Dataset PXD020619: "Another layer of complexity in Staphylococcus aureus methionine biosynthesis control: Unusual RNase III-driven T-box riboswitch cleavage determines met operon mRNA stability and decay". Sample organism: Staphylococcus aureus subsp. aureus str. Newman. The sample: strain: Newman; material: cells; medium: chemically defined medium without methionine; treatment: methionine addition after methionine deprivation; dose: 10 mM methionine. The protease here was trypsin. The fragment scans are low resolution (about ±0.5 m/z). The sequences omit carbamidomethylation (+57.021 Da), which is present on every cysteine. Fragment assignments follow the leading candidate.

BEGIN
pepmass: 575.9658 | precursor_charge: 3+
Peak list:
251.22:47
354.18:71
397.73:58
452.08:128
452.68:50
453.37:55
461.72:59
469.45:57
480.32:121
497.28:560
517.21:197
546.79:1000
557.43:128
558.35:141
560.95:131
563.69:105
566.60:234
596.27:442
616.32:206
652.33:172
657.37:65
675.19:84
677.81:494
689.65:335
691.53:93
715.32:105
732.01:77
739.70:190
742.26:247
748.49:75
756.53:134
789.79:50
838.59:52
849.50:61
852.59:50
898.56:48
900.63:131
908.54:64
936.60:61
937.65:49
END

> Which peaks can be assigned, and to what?
397.73 = y6++, 461.72 = y7++, 497.28 = y8++, 546.79 = y9++, 596.27 = y10++, 677.81 = y11++, 742.26 = y12++, 354.18 = b3-H2O, 517.21 = b4-H2O, 616.32 = b5-H2O, 715.32 = b6-H2O

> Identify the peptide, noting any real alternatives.
1. ELEYVVAQHPFLDR[Label:13C(6)15N(4)] (99%)